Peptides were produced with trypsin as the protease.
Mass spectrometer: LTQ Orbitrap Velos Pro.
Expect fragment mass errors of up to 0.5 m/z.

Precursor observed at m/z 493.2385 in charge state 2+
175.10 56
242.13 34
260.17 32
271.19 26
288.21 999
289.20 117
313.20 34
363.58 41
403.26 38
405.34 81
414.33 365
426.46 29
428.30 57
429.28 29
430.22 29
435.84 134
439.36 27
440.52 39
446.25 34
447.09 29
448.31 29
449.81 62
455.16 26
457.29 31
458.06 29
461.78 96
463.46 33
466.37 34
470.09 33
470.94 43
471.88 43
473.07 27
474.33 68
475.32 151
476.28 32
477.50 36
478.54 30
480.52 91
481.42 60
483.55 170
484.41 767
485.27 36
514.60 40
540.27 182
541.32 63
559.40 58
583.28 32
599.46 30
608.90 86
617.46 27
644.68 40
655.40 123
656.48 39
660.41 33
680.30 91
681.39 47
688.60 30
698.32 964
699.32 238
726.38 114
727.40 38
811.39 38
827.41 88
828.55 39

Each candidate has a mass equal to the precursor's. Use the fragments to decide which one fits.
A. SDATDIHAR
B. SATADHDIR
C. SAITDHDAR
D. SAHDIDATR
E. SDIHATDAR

B, sequence SATADHDIR.

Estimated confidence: 0.99
Peaks accounted for: y1 (175.10) | b3-H2O (242.13) | b3 (260.17) | y2 (288.21) | b4-H2O (313.20) | y3 (403.26) | y7-H2O²⁺ (405.34) | y7²⁺ (414.33) | b5 (446.25) | precursor-H2O²⁺ (484.41) | y4 (540.27) | y4 M+1 (541.32) | b6 (583.28) | y5 (655.40) | y5 M+1 (656.48) | b7-H2O (680.30) | b7-H2O M+1 (681.39) | b7 (698.32) | b7 M+1 (699.32) | y6 (726.38) | y6 M+1 (727.40) | b8 (811.39) | y7 (827.41) | y7 M+1 (828.55)